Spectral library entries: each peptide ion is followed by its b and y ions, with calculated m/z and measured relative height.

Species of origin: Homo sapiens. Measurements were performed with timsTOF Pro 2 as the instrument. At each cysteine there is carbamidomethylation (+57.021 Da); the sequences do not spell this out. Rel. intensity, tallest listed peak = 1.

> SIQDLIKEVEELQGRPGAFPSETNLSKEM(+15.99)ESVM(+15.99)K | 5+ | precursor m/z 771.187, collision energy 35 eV
763.409[0.97] <b13^2+>
822.876[0.52] <y14^2+>
869.970[0.78] <b15^2+>
918.497[0.61] <b16^2+>
944.937[1.00] <y16^2+>
980.456[0.38] <y17^2+>
982.526[0.49] <b18^2+>
1008.966[0.08] <y18^2+>
1057.493[0.58] <y19^2+>
1104.587[0.39] <b20^2+>

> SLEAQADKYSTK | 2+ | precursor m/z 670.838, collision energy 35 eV
201.123[0.64] <b2>
248.160[0.51] <y2>
330.166[0.72] <b3>
335.193[0.79] <y3>
401.203[0.69] <b4>
498.256[0.18] <y4>
626.351[0.94] <y5>
715.326[1.00] <b7>
741.378[0.83] <y6>
812.415[0.21] <y7>
940.473[0.57] <y8>
1006.484[0.91] <b9>
1011.511[0.41] <y9>
1140.553[0.70] <y10>

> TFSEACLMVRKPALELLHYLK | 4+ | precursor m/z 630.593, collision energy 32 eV
249.123[0.77] <b2>
560.319[0.67] <y4>
598.856[0.66] <y10^2+>
673.403[0.93] <y5>
740.954[0.75] <y12^2+>
786.487[0.33] <y6>
790.488[0.66] <y13^2+>
809.350[0.58] <b7>
856.008[0.54] <y14^2+>
912.550[1.00] <y15^2+>
915.530[0.35] <y7>
980.523[0.44] <b17^2+>
992.565[0.70] <y16^2+>
1028.084[0.57] <y17^2+>
1028.614[0.54] <y8>
1039.459[0.26] <b9>
1092.605[0.46] <y18^2+>
1196.704[0.60] <y10>

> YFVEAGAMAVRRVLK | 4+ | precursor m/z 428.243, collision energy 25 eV
421.290[0.35] <y7^2+>
486.810[0.55] <y8^2+>
522.329[0.54] <y9^2+>
539.250[0.25] <b4>
550.840[0.82] <y10^2+>
586.358[0.59] <y11^2+>
650.880[1.00] <y12^2+>
700.414[0.48] <y13^2+>

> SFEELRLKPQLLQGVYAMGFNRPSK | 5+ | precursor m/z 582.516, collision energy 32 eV
235.108[1.00] <b2>
468.740[0.87] <y8^2+>
504.258[0.77] <y9^2+>
585.790[0.76] <y10^2+>
601.342[0.40] <y5>
606.277[0.79] <b5>
635.324[0.45] <y11^2+>
663.835[0.58] <y12^2+>
748.410[0.78] <y6>
762.378[0.49] <b6>
805.432[0.83] <y7>
820.462[0.44] <b14^2+>
869.996[0.46] <b15^2+>
875.462[0.60] <b7>
936.472[0.53] <y8>
1007.509[0.38] <y9>
1170.572[0.10] <y10>

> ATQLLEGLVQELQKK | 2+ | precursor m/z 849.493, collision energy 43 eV
301.151[1.00] <b3>
403.266[0.74] <y3>
414.235[0.54] <b4>
516.350[0.95] <y4>
527.319[0.83] <b5>
656.361[0.89] <b6>
713.383[0.77] <b7>
773.452[0.71] <y6>
826.467[0.77] <b8>
872.520[0.17] <y7>
925.535[0.27] <b9>
985.604[0.45] <y8>
1042.625[0.59] <y9>
1053.594[0.86] <b10>
1171.668[0.47] <y10>
1284.752[0.36] <y11>
1423.779[0.20] <b13>
1525.895[0.43] <y13>
1551.874[0.52] <b14>

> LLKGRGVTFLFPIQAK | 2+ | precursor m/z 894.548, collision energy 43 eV
556.345[1.00] <y5>
703.414[0.73] <y6>
963.566[0.82] <y8>
1064.614[0.72] <y9>
1085.683[0.65] <b10>
1220.704[0.54] <y11>
1232.751[0.50] <b11>

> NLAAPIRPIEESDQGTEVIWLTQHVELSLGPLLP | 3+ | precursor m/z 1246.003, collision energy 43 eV
439.292[0.98] <y4>
496.313[1.00] <y5>
609.397[0.60] <y6>
696.429[0.54] <y7>
767.897[0.24] <b14^2+>
809.513[0.80] <y8>
1017.529[0.68] <b19^2+>
1037.624[0.08] <y10>
1101.612[0.84] <y20^2+>
1302.742[0.15] <y12>
1464.249[0.60] <b26^2+>
1500.782[0.65] <y27^2+>
1520.791[0.14] <b27^2+>
1564.307[0.69] <b28^2+>
1620.849[0.62] <b29^2+>
1649.359[0.49] <b30^2+>

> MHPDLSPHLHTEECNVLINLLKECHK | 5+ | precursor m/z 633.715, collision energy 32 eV
269.107[0.35] <b2>
284.172[0.24] <y2>
521.279[1.00] <y8^2+>
573.245[0.57] <y4>
577.821[0.66] <y9^2+>
594.270[0.30] <b5>
633.806[0.58] <b11^2+>
634.363[0.80] <y10^2+>
681.302[0.12] <b6>
683.897[0.43] <y11^2+>
698.327[0.46] <b12^2+>
701.340[0.23] <y5>
814.424[0.30] <y6>
820.934[0.35] <y13^2+>
842.864[0.47] <b14^2+>
885.456[0.41] <y14^2+>
899.885[0.44] <b15^2+>
915.414[0.20] <b8>
927.508[0.09] <y7>
1041.551[0.29] <y8>
1154.635[0.25] <y9>
1165.557[0.17] <b10>

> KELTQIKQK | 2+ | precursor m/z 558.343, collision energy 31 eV
275.171[0.59] <y2>
371.229[0.40] <b3>
403.266[0.45] <y3>
516.350[0.15] <y4>
600.335[0.46] <b5>
644.409[0.26] <y5>
713.419[0.49] <b6>
745.457[0.15] <y6>
841.514[0.05] <b7>
858.541[0.29] <y7>
969.573[0.50] <b8>
987.583[1.00] <y8>

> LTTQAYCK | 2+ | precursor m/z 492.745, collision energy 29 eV
307.143[0.78] <y2>
470.207[0.59] <y3>
515.282[0.51] <b5>
541.244[0.75] <y4>
669.302[0.85] <y5>
770.350[0.60] <y6>
871.398[1.00] <y7>